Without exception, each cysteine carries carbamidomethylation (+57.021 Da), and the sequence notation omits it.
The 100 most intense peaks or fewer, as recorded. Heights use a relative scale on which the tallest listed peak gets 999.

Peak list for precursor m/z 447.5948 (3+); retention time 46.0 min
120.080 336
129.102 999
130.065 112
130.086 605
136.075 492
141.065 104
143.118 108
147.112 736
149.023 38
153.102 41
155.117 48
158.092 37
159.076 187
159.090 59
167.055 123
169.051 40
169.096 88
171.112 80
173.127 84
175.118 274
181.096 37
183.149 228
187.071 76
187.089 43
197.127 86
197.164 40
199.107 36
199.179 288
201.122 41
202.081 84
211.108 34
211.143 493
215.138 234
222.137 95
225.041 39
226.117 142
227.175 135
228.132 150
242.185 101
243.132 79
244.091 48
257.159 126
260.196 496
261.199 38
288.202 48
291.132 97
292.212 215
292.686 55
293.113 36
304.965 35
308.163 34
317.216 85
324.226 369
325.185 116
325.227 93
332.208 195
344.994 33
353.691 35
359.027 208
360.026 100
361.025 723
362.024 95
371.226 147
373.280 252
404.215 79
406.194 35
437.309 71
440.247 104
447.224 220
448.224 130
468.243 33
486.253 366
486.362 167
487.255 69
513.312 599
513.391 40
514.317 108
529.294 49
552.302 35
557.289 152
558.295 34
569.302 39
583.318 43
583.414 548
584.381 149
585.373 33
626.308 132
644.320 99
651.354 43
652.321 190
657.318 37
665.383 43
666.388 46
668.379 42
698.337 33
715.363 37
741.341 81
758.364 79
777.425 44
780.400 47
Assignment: KIEDASNPLLLK (confidence 99%)
Mods: none
Chemical formula: C60H105N15O19
Theoretical neutral mass: 1339.7711 Da
Precursor error: -6.4 ppm
Intensity explained: 41%
Cleavages seen: 10 of 11
Species: Mus musculus
Observed mass: 1339.763 Da
Ions assigned:
147.112 y1
260.196 y2
373.280 y3
486.362 y4
583.414 y5
292.212 y5++
242.185 b2
371.226 b3
486.253 b4
557.289 b5
644.320 b6
758.364 b7
129.102 y1-H2O
130.086 y1-NH3
468.243 b4-H2O
626.308 b6-H2O
741.341 b7-NH3
529.294 a5
324.226 int. PLL
325.185 int. NPL
437.309 int. PLLL
261.199 y2 M+1
325.227 int. PLL M+1
487.255 b4 M+1
558.295 b5 M+1

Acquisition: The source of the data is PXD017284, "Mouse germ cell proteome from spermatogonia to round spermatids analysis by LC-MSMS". Taxonomy: Mus musculus. Conditions of this sample: material: male germ cells; fraction: fraction 2. Digestion protease: trypsin. Fragmentation by HCD; spectra measured on Q Exactive HF.